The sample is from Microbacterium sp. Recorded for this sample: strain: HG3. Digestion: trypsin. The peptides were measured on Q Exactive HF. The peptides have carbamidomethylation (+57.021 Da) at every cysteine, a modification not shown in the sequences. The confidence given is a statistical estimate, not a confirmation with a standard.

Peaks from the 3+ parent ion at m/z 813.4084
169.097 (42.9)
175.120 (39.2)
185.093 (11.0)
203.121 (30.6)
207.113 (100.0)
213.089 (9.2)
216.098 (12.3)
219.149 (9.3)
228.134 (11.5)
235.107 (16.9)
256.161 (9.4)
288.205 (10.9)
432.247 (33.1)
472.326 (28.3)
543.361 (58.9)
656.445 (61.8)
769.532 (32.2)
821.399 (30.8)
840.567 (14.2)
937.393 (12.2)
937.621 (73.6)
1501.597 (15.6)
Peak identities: 169.097 int. PA | 175.120 y1 | 185.093 int. DP-28 | 207.113 a2 | 213.089 int. DP | 216.098 int. GSA | 235.107 b2 | 288.205 y2 | 472.326 y4 | 543.361 y5 | 656.445 y6 | 769.532 y7 | 840.567 y8 | 937.621 y9 | 1501.597 b15
Peptide: SFESNPHAADDGSADPALLAALLR - fairly confident
Precursor error: +6.6 ppm
Intensity explained: 79%
Backbone bonds with an ion: 9 of 23
Observed mass: 2437.203 Da
Residues the ladder does not order: S1-F2, E3-D15, A21-L22